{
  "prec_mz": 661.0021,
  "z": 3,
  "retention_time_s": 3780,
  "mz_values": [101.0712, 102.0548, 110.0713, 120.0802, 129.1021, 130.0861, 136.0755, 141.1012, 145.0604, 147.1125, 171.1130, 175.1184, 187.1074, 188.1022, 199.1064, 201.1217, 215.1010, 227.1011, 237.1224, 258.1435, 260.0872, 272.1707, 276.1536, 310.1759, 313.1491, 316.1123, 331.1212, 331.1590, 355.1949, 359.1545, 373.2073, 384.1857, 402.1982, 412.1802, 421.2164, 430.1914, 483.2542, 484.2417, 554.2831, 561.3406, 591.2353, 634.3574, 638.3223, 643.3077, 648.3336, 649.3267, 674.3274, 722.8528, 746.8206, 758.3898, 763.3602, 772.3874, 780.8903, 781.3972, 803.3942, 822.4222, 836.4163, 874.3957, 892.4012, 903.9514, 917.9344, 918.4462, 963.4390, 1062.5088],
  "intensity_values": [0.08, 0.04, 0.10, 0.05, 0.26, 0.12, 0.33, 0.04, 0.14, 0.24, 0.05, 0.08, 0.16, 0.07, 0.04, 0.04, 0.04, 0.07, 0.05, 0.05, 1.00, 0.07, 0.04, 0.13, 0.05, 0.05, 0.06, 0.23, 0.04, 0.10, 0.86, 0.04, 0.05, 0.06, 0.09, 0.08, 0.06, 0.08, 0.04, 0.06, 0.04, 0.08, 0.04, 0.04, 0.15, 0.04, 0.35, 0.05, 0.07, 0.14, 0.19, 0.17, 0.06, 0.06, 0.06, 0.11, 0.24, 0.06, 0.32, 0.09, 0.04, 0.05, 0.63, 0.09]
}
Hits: no confident match

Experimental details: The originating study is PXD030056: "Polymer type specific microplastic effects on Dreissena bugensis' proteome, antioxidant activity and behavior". Taxon: Dreissena rostriformis bugensis. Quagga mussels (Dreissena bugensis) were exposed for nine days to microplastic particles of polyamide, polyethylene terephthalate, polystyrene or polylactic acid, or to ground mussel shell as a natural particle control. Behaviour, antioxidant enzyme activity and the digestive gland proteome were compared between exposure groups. Sample conditions: material: digestive gland. Proteins were subjected to digestion with trypsin. Spectra were acquired on Q Exactive HF-X.